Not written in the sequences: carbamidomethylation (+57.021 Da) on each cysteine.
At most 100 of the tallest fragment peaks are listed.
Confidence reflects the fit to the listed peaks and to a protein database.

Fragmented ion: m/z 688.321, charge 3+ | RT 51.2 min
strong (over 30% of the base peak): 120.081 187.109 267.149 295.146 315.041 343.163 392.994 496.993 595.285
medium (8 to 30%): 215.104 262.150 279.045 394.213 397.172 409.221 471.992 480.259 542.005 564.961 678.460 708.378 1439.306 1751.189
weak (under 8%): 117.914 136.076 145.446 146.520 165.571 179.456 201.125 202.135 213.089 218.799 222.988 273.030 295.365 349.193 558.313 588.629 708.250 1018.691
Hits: {"FFVPDISNSNSM(ox)IDAFSR": "90%"}
Mods: oxidation on M12
Theoretical neutral mass: 2061.9466 Da
Share of listed intensity explained: 42%
Measured neutral mass: 2061.941 Da
Order taken from the database: P4-M12, S17-R18
Ion assignments: 262.150 -> y2 +SR | 409.221 -> y3 +F | 480.259 -> y4 +A | 595.285 -> y5 +D | 708.378 -> y6 +I | 295.146 -> b2 +FF | 394.213 -> b3 +V | 267.149 -> a2 | 201.125 -> internal IS | 213.089 -> internal PD | 120.081 -> immonium F

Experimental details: The biological material was derived from Homo sapiens. Digestion was done with trypsin. Tandem mass spectra were obtained by HCD.